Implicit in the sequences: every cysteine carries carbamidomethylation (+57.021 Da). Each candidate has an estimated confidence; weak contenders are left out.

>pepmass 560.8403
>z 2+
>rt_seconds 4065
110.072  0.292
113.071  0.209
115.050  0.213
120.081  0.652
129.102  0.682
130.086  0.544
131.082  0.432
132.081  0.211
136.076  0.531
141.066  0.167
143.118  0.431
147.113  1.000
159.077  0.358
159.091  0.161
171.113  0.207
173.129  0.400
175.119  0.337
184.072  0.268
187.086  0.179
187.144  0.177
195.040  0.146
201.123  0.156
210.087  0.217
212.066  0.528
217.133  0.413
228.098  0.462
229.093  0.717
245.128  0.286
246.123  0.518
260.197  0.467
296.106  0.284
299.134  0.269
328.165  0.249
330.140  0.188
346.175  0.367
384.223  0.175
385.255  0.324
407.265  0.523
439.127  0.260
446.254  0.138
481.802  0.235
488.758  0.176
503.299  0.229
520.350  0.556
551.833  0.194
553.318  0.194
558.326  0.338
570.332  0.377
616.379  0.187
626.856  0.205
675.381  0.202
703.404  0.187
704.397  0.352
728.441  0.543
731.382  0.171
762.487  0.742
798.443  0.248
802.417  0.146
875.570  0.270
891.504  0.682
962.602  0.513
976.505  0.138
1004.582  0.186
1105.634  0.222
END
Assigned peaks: y1 = 147.113, y2 = 260.197, y3 = 407.265, y4 = 520.350, y5 = 762.487, y6 = 875.570, y7 = 962.602, y7++ = 481.802, b2 = 159.077, y1-H2O = 129.102, y1-NH3 = 130.086, b2-H2O = 141.066, b3-H2O = 228.098, a2 = 131.082, parent-H2O++ = 551.833, internal-K(gg)LF = 503.299, internal-LK(gg)LF = 616.379, F immonium = 120.081
Match: GTSLK(gg)LFLK (confidence 99%)
Mods: a diglycine remnant of ubiquitin on K5
Calculated mass: 1119.6652 Da
Precursor error: +0.8 ppm
Intensity explained: 38%
Bond coverage: 7 of 8
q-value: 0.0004
Protein: Heat shock protein 90 (A0A0F7SUB3)
Position in protein: 171-179
Neutral mass: 1119.666 Da
Order not shown by the fragments: G1-T2
Likely interfering peptide: NNTPFTIYGTGKPLR, charge 3, m/z 560.30; its peaks: y1 = 175.119, b2 = 229.093, b3 = 330.140, y3 = 385.255, y7 = 728.441, y8 = 891.504, y9 = 1004.582, y10 = 1105.634

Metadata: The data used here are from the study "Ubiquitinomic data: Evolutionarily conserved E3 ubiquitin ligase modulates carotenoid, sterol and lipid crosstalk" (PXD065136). Organism of origin: Phaffia rhodozyma. Sample details: strain: CBS 6938; genotype: wild type; material: cells; time: 12 h culture; extract: K-ε-GG ubiquitin remnant peptide enrichment. Digestion of the proteins employed trypsin. The instrument in this experiment was Q Exactive HF-X; ions were fragmented by HCD.